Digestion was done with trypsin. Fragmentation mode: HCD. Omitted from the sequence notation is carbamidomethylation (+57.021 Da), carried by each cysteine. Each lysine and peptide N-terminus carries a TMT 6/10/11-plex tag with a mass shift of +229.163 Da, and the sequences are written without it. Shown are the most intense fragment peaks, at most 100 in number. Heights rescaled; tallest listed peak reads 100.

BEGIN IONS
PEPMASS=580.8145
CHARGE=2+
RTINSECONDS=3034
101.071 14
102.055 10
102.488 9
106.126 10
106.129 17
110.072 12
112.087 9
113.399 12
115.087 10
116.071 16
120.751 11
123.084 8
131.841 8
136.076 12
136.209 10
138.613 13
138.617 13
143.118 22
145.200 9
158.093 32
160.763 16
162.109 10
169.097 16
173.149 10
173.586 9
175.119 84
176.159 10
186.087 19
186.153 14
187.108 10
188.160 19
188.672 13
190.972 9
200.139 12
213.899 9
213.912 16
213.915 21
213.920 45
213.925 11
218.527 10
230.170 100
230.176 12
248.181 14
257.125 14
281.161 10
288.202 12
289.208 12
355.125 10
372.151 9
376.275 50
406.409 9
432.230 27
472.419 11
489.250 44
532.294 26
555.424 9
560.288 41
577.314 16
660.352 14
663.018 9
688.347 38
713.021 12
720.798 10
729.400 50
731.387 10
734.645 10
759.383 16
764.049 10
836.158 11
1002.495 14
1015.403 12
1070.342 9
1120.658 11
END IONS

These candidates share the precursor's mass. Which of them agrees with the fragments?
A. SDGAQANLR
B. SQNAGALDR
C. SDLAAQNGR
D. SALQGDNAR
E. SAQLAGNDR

A, namely SDGAQANLR. Counting the matched b and y ions gives 8 for A, 1 for B, 3 for C, 1 for D and 1 for E.

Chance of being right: 99%
Peak annotations: 101.071 immonium Q | 112.087 immonium R-NH3 | 158.093 y1-NH3 | 175.119 y1 | 230.170 cleaved tag | 257.125 int. GAQ | 288.202 y2 | 289.208 a1 | 372.151 int. DGAQ | 432.230 b2 | 489.250 b3 | 532.294 a4 | 560.288 b4 | 660.352 a5 | 688.347 b5 | 729.400 y7 | 731.387 a6 | 759.383 b6